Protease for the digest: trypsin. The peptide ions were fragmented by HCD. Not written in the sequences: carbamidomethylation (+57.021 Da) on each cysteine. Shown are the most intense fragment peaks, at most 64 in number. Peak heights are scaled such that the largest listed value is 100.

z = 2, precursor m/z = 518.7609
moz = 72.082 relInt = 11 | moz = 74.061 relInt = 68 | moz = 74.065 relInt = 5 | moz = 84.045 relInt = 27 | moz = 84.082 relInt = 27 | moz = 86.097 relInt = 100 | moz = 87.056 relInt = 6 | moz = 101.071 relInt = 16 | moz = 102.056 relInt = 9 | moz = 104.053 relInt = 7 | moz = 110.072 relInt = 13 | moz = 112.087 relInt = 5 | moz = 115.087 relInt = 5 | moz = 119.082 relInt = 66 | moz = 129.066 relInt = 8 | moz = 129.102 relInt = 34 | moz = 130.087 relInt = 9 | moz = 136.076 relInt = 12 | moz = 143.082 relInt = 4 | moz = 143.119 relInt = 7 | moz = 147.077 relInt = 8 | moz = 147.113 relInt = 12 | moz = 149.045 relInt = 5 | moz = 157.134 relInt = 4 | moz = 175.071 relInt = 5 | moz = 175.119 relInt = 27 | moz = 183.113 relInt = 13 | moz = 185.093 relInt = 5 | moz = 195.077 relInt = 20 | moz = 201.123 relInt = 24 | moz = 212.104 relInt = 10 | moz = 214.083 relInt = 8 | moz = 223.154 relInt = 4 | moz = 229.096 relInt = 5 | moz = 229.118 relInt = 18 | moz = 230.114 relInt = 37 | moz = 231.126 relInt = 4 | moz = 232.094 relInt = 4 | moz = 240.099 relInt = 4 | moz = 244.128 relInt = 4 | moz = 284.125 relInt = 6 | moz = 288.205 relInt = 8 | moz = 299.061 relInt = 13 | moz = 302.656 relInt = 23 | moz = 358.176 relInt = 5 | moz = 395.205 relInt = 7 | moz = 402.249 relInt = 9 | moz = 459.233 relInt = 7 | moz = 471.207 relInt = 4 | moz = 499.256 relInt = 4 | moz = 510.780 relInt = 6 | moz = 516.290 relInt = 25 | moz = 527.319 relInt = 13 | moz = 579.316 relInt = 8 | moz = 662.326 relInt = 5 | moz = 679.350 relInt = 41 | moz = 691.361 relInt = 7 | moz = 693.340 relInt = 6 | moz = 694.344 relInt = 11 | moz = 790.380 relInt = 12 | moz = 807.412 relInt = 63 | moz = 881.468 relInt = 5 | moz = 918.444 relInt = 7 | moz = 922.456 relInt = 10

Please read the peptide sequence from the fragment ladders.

The precursor, m/z 518.7609 with charge state 2+, has neutral mass 1035.507 Da.

y-ion series, C-terminus onward, starting at 19.018 (water plus a proton):
y1 175.119: +156.101 = R
y2 288.205: +113.086 = L/I
y3 402.249: +114.044 = N
y4 516.290: +114.041 = N
y5 679.350: +163.060 = Y
y6 807.412: +128.062 = Q
Last y ion to whole peptide (MH+): 229.10 = a gap that could be Q + T

For the b series, read from the N-terminus and start from a proton (1.007):
b2 230.114: +229.107 = a gap that could be Q + T
b3 358.176: +128.062 = Q

The steps fix <229.107>QYNNLR, where a mass stands for residues that they leave open. L = Leu or Ile.

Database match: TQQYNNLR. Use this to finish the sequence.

The gap of 229.107 is TQ, calculated 229.106.
Peptide mass: 1035.510 Da (calculated).

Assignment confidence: very strong, 99%
Labelled peaks: 74.061 = a1; 84.045 = imm. Q-NH3; 86.097 = imm. L/I; 87.056 = imm. N; 101.071 = imm. Q; 112.087 = imm. R-NH3; 136.076 = imm. Y; 175.119 = y1; 212.104 = b2-H2O; 229.096 = internal NN; 230.114 = b2; 288.205 = y2; 358.176 = b3; 402.249 = y3; 499.256 = y4-NH3; 516.290 = y4; 662.326 = y5-NH3; 679.350 = y5; 790.380 = y6-NH3; 807.412 = y6; 918.444 = y7-NH3